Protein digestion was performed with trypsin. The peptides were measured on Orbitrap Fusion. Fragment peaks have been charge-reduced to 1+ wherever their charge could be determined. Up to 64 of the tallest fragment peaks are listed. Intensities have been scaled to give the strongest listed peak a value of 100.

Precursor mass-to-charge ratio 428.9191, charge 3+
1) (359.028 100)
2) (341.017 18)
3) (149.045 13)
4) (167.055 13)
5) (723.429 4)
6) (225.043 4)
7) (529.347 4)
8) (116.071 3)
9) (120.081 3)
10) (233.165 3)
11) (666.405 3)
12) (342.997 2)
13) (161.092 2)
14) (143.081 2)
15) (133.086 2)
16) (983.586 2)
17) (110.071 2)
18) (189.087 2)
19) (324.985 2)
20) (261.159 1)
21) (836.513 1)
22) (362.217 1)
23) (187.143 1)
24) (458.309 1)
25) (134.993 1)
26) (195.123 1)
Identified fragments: [(723.429, "y7"), (529.347, "y5"), (120.081, "immonium F"), (666.405, "y6"), (161.092, "a2"), (983.586, "y9"), (110.071, "immonium H"), (189.087, "b2"), (836.513, "y8"), (362.217, "y7++"), (458.309, "y4")]
Peptide: STLFLGHALLGR 90%
Modified residues: none
Molecular formula: C59H97N17O15
Calculated mass: 1283.7350 Da
Error: +0.4 ppm
Explained intensity: 13%
Bond coverage: 7 of 11
Residues the ladder does not order: S1-T2, L9-R12